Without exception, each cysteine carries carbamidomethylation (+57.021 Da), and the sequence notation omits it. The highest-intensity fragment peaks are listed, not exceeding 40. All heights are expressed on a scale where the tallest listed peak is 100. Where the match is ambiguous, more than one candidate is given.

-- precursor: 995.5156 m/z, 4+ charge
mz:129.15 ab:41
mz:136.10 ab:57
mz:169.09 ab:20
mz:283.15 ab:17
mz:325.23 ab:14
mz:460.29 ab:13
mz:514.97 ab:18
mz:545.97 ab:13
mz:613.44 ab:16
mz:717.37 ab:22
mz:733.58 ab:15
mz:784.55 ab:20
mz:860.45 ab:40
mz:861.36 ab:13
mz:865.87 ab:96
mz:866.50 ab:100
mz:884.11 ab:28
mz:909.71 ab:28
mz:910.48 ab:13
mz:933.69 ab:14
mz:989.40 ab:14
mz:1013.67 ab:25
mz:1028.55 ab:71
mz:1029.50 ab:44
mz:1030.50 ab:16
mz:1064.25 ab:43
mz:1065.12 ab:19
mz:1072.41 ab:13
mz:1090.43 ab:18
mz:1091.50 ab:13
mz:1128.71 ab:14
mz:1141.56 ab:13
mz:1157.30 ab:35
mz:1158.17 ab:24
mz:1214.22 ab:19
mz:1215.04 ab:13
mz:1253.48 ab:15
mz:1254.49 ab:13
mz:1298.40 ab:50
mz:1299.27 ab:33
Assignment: IKDEFNLETYMPANGETCVISTPVKIPVDASVSLLK
Estimated probability: 0.90
Modified residues: only the fixed ones
Precursor error: -0.9 ppm
Bond coverage: 17 of 35
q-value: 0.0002
Protein match: Integrator complex subunit 11 (IntS11, Q9VAH9)
Protein's organism: Drosophila melanogaster
Measured neutral mass: 3978.033 Da
Order taken from the database: I1-L7, P12-A13, I20-T22, P23-K25, P27-D29, A30-V32, S33-K36
Assigned peaks: 460.29 = y4, 717.37 = y7, 1028.55 = y10, 514.97 = y10++, 1141.56 = y11, 733.58 = y14++, 884.11 = y17++, 933.69 = y18++, 1013.67 = y19++, 1064.25 = y20++, 1128.71 = y21++, 1157.30 = y22++, 1214.22 = y23++, 1298.40 = y25++, 865.87 = y25+++, 909.71 = y26+++, 860.45 = b7, 989.40 = b8, 1090.43 = b9, 545.97 = b9++, 1253.48 = b10, 129.15 = y1-H2O, 1072.41 = b9-H2O or y30-H2O+++, 136.10 = Y immonium, 861.36 = b7 M+1, 1029.50 = y10 M+1, 1091.50 = b9 M+1, 1254.49 = b10 M+1

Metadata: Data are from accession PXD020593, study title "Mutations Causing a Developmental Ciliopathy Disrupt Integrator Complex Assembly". Species in the dataset: Drosophila melanogaster and Homo sapiens. The proteins had been digested by trypsin. The instrument used was Orbitrap Fusion. The fragment scans are low resolution (about ±0.5 m/z).